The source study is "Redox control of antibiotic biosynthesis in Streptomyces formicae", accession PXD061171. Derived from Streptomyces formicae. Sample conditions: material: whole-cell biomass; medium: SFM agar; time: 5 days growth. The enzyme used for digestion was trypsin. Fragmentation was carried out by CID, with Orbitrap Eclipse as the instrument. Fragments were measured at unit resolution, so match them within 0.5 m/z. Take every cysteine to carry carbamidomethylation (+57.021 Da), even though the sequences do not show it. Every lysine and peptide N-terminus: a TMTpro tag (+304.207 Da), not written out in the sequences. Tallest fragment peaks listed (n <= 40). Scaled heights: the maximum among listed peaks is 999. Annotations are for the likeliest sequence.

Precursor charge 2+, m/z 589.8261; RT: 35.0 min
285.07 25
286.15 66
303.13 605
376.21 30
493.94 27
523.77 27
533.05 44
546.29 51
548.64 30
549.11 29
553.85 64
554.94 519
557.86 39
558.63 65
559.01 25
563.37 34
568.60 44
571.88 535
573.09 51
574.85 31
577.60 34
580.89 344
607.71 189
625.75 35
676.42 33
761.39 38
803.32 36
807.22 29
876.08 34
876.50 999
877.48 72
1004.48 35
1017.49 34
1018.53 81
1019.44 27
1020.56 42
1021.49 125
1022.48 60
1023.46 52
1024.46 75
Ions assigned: 285.07 = y(2)-H2O, 286.15 = y(2)-NH3, 303.13 = y(2), 376.21 = b(1), 580.89 = precursor-H2O^2, 761.39 = b(5), 803.32 = y(7), 876.50 = b(6), 877.48 = b(6) M+1, 1004.48 = b(7)
Hits: {"AGLSQDQR": "99%"}
Modified residues: only the fixed ones
Chemical formula: C42[13C]7H84N14[15N]2O17
Precursor error: +0.0 ppm
Cleavages seen: 4 of 7
Order taken from the database: G2-Q5